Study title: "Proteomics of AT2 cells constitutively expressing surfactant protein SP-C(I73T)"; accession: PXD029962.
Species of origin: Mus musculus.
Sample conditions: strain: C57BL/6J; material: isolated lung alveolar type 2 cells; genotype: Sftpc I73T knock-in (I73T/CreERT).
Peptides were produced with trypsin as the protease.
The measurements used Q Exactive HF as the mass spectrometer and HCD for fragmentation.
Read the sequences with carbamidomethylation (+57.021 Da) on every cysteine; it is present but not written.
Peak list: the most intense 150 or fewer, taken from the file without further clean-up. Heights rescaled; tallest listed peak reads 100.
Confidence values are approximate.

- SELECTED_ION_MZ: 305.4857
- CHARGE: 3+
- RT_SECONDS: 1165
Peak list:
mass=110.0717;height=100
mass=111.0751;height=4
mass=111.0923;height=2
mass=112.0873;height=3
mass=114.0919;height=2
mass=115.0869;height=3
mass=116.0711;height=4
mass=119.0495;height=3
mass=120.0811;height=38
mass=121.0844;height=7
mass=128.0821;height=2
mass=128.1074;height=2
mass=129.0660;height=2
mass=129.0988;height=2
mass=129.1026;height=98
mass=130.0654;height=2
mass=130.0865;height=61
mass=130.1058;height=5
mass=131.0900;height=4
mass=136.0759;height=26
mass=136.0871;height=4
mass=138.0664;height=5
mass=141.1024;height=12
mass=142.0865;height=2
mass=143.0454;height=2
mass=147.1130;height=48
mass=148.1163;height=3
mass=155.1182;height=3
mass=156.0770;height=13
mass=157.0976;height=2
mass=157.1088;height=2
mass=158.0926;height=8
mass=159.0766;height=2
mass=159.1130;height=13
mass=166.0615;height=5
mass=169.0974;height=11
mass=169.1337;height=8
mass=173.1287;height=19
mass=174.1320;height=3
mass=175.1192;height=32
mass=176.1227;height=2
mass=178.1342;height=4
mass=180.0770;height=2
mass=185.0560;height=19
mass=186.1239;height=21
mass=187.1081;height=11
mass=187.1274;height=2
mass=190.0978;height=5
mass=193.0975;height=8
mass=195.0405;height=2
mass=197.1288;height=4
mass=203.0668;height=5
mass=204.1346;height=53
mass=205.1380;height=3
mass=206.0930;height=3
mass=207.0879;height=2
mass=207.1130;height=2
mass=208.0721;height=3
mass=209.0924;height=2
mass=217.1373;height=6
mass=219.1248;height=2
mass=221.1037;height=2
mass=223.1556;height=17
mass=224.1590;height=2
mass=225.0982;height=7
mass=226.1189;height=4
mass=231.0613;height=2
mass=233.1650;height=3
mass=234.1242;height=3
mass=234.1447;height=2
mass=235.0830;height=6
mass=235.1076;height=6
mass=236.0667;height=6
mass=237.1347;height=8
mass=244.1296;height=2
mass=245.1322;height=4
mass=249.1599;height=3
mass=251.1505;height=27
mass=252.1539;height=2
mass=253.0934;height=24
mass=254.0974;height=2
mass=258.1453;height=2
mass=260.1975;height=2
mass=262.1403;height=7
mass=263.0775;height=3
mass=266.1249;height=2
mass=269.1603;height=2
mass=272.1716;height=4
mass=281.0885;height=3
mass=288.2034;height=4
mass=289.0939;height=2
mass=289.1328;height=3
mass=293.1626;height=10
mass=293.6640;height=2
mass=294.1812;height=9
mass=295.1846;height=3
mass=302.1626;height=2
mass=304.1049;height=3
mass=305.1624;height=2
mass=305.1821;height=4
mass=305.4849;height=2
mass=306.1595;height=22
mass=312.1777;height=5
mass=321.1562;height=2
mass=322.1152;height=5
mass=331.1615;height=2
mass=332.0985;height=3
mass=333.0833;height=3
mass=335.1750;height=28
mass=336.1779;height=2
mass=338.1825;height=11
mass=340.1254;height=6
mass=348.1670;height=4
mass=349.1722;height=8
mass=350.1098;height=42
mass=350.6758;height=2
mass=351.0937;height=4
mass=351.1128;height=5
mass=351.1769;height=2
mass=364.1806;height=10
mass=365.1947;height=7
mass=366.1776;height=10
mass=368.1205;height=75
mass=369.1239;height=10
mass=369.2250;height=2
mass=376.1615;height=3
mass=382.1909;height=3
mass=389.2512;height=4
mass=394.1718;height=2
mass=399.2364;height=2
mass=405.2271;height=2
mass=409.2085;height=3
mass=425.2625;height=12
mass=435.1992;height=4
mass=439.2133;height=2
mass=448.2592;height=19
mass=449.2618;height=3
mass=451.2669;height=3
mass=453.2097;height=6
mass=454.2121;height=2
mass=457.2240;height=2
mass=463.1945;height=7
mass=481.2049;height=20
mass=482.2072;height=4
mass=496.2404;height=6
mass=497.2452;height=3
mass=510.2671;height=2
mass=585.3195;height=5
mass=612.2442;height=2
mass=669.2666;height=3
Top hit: VDDHLMGK
Assignment confidence: confident
Alternative assignments: -
Mods: none
Formula: C38H63N11O13S
Monoisotopic mass: 913.4328 Da
Error: +2.7 ppm
Explained intensity: 46%
Bonds covered: 6 of 7
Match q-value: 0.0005
From protein: Luc7-like protein 3 (Luc7l3, Q5SUF2)
Location: 208-215
Neutral mass: 913.435 Da
Order taken from the database: V1-D2
Labelled peaks:
immonium H: 110.0717
immonium H isotope: 111.0751
y_1-H2O: 129.1026
y_1-NH3: 130.0865
y_1-H2O isotope: 130.1058
y_1-NH3 isotope: 131.0900
y_1: 147.1130
y_1 isotope: 148.1163
y_2-H2O: 186.1239
a_2: 187.1081
y_2-H2O isotope: 187.1274
y_2: 204.1346
y_2 isotope: 205.1380
y_5^2: 293.1626
y_5^2 isotope: 293.6640
precursor^3: 305.4849
y_3: 335.1750
y_3 isotope: 336.1779
y_6^2: 350.6758
y_6^2 isotope: 351.1769
internal-DHL: 366.1776
internal-DDH: 368.1205
internal-DDH isotope: 369.1239
internal-HLM: 382.1909
internal-HLMG: 439.2133
y_4: 448.2592
y_4 isotope: 449.2618
internal-DDHL: 481.2049
internal-DDHL isotope: 482.2072
y_5: 585.3195